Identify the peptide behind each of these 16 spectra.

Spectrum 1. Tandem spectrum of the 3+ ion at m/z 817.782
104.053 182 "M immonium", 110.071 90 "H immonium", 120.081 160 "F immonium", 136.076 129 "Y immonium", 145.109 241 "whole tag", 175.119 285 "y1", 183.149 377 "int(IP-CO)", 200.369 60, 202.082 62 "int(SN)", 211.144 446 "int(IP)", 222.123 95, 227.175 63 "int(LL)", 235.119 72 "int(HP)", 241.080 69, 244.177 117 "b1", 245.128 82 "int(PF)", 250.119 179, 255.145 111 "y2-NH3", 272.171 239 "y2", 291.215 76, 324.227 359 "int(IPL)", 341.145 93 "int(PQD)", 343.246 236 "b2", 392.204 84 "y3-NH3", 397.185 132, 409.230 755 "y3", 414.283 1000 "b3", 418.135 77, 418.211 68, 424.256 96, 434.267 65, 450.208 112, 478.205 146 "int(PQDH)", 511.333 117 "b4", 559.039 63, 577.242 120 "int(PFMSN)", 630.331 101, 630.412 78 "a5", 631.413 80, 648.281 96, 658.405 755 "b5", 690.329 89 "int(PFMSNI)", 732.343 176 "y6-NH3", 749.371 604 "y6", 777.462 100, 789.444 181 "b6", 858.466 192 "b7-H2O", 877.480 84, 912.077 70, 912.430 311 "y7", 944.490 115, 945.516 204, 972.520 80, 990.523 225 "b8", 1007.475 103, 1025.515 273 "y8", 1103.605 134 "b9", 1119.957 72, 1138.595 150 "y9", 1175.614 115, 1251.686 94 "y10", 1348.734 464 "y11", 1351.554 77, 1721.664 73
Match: [iTRAQ4plex]-VVAPFMSNIPLLLYPQDHPR, probability 99%
Chemical formula: C112[13C]3H179N28[15N]O28S | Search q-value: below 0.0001 | Protein's organism: Mus musculus | Observed mass: 2450.324 Da | Order not shown by the fragments: S7-N8, P15-D17

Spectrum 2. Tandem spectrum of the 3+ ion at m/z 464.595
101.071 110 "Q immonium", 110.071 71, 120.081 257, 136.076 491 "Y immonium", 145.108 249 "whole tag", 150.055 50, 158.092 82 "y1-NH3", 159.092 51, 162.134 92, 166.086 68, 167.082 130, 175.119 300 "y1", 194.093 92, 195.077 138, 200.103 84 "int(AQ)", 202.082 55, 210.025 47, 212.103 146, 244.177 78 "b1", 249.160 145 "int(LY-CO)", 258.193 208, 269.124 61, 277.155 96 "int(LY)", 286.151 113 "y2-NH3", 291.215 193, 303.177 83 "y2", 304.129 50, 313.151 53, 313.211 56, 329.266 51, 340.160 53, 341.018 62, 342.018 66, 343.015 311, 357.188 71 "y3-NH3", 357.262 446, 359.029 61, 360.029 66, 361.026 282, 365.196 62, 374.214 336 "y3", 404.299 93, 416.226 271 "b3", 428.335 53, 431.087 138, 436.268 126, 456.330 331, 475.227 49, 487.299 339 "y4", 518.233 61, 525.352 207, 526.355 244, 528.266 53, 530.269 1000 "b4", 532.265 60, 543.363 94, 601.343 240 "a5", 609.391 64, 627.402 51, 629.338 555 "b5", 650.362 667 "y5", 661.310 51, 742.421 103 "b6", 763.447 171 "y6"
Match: [iTRAQ4plex]-VGDNVLYLAQR, probability 99%
Chemical formula: C59[13C]3H102N17[15N]O18 | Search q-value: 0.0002 | Protein's organism: Mus musculus | Observed mass: 1390.763 Da | Order not shown by the fragments: G2-D3

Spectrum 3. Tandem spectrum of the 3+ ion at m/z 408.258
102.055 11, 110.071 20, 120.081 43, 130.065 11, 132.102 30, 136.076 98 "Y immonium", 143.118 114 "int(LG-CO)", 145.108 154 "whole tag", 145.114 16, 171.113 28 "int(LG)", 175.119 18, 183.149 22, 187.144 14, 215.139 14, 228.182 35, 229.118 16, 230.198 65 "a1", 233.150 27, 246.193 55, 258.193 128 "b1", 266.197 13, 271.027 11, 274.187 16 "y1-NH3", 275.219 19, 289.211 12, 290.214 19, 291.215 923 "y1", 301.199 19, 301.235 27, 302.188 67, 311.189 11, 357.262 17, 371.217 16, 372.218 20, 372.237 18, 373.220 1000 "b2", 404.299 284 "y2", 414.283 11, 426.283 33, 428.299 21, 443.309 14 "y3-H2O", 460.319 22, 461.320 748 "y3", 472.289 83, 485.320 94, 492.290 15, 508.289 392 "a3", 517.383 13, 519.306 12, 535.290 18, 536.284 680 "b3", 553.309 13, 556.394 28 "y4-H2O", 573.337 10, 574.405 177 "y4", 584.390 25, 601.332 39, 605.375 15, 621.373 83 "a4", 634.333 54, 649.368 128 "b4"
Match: [iTRAQ4plex]-LDYILGLK[iTRAQ4plex], probability 99%
Chemical formula: C53[13C]6H99N11[15N]2O14 | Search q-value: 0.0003 | Protein's organism: Mus musculus | Observed mass: 1221.752 Da | Order not shown by the fragments: none

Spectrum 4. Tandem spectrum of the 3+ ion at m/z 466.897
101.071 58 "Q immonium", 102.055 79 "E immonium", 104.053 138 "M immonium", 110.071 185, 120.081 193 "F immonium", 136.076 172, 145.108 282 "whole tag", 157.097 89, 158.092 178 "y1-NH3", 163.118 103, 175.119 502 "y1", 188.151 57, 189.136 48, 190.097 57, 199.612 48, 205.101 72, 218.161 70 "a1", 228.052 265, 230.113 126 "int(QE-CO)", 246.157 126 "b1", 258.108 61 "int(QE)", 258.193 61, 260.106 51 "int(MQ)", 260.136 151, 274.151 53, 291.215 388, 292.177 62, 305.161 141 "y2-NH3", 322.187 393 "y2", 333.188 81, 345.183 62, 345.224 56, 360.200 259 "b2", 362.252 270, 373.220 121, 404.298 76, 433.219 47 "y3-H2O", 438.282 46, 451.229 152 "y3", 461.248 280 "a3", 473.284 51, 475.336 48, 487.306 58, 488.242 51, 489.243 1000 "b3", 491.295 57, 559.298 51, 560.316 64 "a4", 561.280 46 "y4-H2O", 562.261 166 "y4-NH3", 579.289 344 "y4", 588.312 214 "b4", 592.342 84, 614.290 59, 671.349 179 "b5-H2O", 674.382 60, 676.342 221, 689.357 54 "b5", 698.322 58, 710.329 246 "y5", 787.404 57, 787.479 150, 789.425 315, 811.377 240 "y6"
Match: [iTRAQ4plex]-TNEVTMQEFR, probability 99%
Chemical formula: C56[13C]3H95N16[15N]O20S | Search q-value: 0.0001 | Protein's organism: Mus musculus | Observed mass: 1397.669 Da | Order not shown by the fragments: none

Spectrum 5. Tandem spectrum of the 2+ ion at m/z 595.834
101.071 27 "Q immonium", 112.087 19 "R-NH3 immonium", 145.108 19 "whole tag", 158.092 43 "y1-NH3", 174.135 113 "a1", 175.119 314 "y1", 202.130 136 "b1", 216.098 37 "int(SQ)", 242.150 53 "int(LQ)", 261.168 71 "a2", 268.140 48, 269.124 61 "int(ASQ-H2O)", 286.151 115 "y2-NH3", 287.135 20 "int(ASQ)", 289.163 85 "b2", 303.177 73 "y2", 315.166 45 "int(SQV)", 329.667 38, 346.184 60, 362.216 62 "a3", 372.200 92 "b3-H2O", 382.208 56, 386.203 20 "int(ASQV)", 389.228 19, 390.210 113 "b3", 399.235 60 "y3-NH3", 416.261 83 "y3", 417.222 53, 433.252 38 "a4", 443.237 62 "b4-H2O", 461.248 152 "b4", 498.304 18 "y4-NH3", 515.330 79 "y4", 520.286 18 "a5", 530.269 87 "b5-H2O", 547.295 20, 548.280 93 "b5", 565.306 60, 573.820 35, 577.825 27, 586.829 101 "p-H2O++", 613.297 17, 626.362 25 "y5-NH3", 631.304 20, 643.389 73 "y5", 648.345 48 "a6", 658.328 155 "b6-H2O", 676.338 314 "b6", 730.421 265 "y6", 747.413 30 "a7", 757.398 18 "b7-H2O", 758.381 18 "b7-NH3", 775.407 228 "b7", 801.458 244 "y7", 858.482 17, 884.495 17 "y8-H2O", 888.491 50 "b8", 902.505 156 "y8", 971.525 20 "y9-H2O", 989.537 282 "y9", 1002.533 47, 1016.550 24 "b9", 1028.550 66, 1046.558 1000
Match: [iTRAQ4plex]-GSTASQVLQR, probability 99%
Chemical formula: C46[13C]3H87N16[15N]O17 | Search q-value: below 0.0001 | Protein's organism: Mus musculus | Observed mass: 1189.653 Da | Order not shown by the fragments: none

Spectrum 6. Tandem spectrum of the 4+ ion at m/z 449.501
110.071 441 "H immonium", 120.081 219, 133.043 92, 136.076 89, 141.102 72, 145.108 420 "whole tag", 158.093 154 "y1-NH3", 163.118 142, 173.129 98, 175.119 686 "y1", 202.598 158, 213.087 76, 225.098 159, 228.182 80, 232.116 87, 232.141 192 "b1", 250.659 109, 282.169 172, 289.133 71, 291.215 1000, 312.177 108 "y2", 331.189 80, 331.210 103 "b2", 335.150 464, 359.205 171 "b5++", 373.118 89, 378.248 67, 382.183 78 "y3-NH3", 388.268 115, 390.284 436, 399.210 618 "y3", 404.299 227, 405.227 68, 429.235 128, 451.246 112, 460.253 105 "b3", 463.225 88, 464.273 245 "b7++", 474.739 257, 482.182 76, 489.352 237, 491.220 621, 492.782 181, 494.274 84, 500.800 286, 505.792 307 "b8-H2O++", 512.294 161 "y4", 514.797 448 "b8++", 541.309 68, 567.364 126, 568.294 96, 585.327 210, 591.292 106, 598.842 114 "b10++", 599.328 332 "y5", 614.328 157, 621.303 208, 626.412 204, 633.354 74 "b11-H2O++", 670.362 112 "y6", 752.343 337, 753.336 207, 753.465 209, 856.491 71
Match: [iTRAQ4plex]-SVETRPLTPASISHR, probability 90%
Chemical formula: C74[13C]3H131N24[15N]O24 | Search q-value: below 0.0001 | Protein's organism: Mus musculus | Observed mass: 1793.975 Da | Order not shown by the fragments: T4-R5, P6-L7

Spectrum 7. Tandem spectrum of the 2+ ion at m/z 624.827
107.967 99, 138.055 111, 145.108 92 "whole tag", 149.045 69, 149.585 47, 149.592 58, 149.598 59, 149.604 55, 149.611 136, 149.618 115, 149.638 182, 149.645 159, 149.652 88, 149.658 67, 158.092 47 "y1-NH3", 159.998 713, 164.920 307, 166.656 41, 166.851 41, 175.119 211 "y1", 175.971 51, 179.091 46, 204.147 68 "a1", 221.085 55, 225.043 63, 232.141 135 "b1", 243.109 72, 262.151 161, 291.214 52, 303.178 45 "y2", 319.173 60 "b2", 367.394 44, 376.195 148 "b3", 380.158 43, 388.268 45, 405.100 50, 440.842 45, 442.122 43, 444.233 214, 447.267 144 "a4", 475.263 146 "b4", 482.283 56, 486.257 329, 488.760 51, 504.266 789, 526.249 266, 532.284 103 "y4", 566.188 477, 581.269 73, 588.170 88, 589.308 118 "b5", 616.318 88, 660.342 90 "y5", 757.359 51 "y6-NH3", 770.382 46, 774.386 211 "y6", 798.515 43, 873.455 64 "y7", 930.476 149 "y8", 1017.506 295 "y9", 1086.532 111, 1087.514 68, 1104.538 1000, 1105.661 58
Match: [iTRAQ4plex]-SSGVNQTQQR, probability 99%
Chemical formula: C46[13C]3H85N18[15N]O19 | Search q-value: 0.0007 | Protein's organism: Mus musculus | Observed mass: 1247.639 Da | Order not shown by the fragments: T7-Q8

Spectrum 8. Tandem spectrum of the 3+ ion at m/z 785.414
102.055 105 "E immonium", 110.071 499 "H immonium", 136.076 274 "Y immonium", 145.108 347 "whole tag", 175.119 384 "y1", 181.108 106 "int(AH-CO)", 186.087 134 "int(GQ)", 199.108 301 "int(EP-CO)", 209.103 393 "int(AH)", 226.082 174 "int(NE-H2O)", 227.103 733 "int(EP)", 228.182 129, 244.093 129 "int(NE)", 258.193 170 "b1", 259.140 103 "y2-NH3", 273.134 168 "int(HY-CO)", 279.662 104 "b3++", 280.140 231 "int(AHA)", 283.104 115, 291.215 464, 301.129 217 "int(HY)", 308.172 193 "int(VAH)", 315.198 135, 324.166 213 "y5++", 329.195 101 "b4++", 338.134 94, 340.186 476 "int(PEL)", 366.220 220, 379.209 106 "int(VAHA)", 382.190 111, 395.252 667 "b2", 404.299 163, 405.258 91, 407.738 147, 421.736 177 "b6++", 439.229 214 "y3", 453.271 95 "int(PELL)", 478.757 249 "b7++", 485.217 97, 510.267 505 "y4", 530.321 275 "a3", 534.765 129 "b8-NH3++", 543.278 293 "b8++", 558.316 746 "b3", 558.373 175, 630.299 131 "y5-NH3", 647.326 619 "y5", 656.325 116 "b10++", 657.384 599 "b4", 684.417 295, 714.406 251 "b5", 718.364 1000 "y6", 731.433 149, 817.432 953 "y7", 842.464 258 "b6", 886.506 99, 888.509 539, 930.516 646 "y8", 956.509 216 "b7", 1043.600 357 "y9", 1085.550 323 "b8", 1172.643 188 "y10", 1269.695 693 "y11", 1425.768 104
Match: [iTRAQ4plex]-IHYVGQNEPELLVAHAYTR, probability 99%
Chemical formula: C104[13C]3H164N29[15N]O30 | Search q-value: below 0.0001 | Protein's organism: Mus musculus | Observed mass: 2353.220 Da | Order not shown by the fragments: Y17-T18

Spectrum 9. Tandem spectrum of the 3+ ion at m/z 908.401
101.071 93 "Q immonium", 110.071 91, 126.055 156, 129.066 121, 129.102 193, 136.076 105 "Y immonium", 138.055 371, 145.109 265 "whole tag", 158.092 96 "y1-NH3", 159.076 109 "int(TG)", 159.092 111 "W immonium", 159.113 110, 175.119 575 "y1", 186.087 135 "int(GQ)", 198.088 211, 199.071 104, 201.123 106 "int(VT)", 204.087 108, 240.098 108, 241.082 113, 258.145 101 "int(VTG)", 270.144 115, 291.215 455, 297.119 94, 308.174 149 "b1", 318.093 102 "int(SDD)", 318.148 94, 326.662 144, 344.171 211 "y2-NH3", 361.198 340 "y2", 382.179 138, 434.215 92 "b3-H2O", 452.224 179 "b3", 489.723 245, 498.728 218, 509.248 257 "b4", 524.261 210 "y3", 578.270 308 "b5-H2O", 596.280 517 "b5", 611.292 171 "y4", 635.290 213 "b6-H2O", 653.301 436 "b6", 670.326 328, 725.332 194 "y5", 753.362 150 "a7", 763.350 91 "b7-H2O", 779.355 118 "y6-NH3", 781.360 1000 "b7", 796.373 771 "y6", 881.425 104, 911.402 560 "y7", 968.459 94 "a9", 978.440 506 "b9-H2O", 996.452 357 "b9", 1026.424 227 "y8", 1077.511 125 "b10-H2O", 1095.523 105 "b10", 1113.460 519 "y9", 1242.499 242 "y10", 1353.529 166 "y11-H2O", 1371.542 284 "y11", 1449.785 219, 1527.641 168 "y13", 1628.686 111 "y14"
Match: [iTRAQ4plex]-YGSGSGQQSVTGVEESDDANSYWR, probability 99%
Chemical formula: C111[13C]3H167N32[15N]O45 | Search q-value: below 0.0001 | Protein's organism: Mus musculus | Observed mass: 2722.181 Da | Order not shown by the fragments: G2-S3, Q8-S9, G12-V13

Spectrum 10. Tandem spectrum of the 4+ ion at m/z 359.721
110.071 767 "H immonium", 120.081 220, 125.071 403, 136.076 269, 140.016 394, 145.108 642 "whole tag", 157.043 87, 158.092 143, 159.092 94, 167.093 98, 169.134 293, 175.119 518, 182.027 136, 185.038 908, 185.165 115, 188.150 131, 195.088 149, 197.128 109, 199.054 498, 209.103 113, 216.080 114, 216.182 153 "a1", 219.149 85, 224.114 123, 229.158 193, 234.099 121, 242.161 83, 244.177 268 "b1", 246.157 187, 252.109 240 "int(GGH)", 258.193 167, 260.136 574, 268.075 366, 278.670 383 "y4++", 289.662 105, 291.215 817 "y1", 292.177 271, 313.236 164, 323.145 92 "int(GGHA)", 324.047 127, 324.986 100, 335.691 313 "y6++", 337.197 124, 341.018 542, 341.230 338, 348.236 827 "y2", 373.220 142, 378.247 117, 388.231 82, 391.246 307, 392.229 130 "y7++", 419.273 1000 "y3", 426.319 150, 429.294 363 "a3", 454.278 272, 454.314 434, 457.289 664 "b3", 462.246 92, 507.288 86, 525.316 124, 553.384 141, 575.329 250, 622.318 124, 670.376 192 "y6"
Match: [iTRAQ4plex]-VNVPVIGGHAGK[iTRAQ4plex], probability 99%
Chemical formula: C59[13C]6H110N18[15N]2O16 | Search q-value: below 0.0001 | Protein's organism: Mus musculus | Observed mass: 1434.855 Da | Order not shown by the fragments: N2-V3, P4-V5

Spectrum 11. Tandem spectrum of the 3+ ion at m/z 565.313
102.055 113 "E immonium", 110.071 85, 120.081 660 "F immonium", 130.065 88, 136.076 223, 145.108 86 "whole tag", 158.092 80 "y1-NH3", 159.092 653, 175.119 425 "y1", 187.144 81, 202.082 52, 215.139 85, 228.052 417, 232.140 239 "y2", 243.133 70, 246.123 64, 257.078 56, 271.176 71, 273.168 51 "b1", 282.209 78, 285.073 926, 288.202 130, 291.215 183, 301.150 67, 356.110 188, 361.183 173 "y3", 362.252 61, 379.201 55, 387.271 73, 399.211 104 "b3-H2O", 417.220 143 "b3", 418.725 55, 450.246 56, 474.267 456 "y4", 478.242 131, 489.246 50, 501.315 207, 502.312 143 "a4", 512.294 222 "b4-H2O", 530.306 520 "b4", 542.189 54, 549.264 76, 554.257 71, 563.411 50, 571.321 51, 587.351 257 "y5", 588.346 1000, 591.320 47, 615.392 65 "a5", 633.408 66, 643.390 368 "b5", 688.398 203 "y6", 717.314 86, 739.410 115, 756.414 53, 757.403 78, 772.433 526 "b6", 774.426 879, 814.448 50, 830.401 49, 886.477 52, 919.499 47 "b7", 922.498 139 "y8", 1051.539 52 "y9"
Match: [iTRAQ4plex]-QGSLIEFSTILEGR, probability 99%
Chemical formula: C72[13C]3H124N19[15N]O24 | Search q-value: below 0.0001 | Protein's organism: Mus musculus | Observed mass: 1692.917 Da | Order not shown by the fragments: G2-S3

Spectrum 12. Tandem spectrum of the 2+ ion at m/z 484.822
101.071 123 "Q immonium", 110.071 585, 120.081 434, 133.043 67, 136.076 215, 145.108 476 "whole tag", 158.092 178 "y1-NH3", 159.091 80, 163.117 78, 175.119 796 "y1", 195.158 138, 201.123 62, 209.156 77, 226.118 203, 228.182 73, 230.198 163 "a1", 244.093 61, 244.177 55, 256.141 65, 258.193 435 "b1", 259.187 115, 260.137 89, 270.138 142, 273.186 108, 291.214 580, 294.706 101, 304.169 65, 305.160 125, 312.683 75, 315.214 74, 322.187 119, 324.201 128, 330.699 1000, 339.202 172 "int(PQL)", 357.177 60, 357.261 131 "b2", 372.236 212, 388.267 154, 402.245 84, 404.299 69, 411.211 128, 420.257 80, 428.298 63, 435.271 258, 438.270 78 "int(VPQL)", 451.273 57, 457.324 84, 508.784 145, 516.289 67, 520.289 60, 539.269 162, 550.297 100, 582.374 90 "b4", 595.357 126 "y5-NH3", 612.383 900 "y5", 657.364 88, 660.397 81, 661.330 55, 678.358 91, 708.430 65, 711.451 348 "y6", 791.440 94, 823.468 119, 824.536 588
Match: [iTRAQ4plex]-LVPQLVR, probability 85%
Chemical formula: C42[13C]3H81N12[15N]O10 | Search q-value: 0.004 | Protein's organism: Mus musculus | Observed mass: 967.629 Da | Order not shown by the fragments: P3-Q4, L5-V6

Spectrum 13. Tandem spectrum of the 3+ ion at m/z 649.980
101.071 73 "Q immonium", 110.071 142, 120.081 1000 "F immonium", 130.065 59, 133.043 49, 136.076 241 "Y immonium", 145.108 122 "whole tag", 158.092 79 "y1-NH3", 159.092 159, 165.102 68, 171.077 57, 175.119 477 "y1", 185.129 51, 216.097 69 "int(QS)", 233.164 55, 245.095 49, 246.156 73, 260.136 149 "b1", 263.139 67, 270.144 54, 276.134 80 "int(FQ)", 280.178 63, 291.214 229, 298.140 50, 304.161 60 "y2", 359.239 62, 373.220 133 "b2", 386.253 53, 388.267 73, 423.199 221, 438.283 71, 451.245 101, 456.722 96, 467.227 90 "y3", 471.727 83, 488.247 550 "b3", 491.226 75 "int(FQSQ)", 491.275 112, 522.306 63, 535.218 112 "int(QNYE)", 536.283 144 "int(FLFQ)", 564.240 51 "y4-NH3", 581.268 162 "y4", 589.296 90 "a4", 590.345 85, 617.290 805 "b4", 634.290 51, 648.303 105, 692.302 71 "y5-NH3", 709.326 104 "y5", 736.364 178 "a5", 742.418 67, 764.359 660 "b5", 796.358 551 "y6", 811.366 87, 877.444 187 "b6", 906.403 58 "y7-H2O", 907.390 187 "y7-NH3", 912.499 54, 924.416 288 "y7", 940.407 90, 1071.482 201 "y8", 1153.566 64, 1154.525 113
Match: [iTRAQ4plex]-DIDEFLFQSQNYER, probability 99%
Chemical formula: C84[13C]3H126N21[15N]O29 | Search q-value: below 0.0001 | Observed mass: 1946.918 Da | Order not shown by the fragments: none

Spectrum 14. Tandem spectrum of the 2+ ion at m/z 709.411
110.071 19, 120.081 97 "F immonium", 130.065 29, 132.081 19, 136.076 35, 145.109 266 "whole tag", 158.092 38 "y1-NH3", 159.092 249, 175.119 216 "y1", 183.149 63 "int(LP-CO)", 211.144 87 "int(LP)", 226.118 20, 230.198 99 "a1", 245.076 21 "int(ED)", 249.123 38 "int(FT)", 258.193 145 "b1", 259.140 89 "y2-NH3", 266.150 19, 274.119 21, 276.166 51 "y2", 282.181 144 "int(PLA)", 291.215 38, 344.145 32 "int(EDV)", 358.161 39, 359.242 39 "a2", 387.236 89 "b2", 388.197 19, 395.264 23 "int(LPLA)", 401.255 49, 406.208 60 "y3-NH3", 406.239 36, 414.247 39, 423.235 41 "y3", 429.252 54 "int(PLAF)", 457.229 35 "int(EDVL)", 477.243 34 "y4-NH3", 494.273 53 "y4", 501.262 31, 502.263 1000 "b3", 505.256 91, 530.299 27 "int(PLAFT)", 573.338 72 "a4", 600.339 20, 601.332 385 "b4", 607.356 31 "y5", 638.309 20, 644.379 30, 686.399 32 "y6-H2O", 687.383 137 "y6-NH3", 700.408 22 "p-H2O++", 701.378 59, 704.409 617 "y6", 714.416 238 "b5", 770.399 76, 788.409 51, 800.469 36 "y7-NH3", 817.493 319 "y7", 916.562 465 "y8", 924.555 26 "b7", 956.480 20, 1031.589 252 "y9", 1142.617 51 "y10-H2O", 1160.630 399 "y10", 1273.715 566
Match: [iTRAQ4plex]-LEDVLPLAFTR, probability 99%
Chemical formula: C63[13C]3H108N15[15N]O18 | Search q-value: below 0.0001 | Protein's organism: Mus musculus | Observed mass: 1416.807 Da | Order not shown by the fragments: none

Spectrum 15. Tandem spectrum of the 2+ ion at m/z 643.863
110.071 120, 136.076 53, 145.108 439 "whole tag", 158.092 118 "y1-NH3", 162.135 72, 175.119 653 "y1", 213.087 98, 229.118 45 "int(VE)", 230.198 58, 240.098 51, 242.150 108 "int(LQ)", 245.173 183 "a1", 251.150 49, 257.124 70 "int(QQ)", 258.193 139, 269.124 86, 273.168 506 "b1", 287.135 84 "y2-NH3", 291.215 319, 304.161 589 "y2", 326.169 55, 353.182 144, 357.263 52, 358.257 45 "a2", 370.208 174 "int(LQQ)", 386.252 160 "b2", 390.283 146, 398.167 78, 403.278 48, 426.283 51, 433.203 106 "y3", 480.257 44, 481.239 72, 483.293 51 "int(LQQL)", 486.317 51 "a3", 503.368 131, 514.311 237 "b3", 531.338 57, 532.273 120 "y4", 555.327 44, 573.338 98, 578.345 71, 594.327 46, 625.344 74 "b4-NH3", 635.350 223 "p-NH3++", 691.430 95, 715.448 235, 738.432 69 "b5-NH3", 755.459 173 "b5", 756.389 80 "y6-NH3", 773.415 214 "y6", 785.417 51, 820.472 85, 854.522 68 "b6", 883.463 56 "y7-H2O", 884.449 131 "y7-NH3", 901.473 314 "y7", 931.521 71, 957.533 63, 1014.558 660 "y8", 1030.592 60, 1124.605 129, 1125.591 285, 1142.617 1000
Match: [iTRAQ4plex]-QLQQLVEER, probability 99%
Chemical formula: C52[13C]3H95N16[15N]O18 | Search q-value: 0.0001 | Protein's organism: Mus musculus | Observed mass: 1285.711 Da | Order not shown by the fragments: Q4-L5

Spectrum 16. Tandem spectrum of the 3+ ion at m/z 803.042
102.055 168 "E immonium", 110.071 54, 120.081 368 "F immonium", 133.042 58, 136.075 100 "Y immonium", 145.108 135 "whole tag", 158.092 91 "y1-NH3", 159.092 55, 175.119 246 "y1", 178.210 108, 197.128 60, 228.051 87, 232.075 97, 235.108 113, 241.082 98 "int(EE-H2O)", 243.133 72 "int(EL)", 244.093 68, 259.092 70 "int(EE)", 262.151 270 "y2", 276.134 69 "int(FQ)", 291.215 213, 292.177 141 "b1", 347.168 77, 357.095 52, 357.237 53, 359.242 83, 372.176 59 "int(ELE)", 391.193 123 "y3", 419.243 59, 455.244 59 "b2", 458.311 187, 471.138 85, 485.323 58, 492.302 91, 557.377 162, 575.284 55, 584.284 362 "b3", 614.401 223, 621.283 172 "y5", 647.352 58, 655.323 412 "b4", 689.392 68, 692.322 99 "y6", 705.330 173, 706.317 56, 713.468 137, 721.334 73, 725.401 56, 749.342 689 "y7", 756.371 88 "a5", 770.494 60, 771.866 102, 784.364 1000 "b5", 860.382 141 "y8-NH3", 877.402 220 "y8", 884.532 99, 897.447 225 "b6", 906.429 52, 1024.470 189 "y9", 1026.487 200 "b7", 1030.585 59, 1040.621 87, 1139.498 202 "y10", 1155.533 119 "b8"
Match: [iTRAQ4plex]-FYEAELEELDFQGATEESR, probability 99%
Chemical formula: C103[13C]3H155N24[15N]O39 | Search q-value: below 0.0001 | Observed mass: 2406.104 Da | Order not shown by the fragments: T15-E16

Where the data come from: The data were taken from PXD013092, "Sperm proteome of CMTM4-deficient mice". The analysed material came from Mus musculus. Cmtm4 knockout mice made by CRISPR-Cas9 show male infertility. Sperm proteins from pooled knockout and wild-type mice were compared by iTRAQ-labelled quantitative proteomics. Recorded for this sample: material: sperm; itraq mix: Cmtm4 knockout and wild type. Digestion protease: trypsin. Note that the instrument was Q Exactive.